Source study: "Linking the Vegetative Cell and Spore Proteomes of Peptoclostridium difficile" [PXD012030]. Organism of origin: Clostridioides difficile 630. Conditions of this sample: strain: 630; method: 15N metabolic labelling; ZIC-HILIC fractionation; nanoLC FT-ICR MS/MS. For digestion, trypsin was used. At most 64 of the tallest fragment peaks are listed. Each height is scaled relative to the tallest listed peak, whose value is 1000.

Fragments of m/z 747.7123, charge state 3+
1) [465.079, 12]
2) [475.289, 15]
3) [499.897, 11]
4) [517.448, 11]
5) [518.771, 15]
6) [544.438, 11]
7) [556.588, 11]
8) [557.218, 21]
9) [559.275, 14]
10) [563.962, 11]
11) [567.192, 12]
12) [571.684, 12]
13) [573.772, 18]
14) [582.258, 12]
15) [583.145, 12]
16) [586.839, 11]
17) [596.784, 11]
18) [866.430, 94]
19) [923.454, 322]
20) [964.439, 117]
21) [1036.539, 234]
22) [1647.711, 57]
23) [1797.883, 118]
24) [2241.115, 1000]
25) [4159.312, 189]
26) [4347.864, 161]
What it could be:
#1 TVDKDGYNAIQIGFEDAKEK	strong
Chemical formula: C98H153N25O35 | Monoisotopic mass: 2240.0961 Da | Share of listed intensity explained: 77% | Backbone bonds with an ion: 7 of 19 | Source protein: Large ribosomal subunit protein uL3 (rplC, Q18CG0) | Observed mass: 2240.115 Da | Order not shown by the fragments: T1-K4, G6-A9, I10-Q11, F14-D16, A17-K20
Fragment assignments:
y4: 475.289
y9++: 518.771
b5: 559.275
y7: 866.430
y8: 923.454
b9: 964.439
y9: 1036.539
y16: 1797.883
parent: 2241.115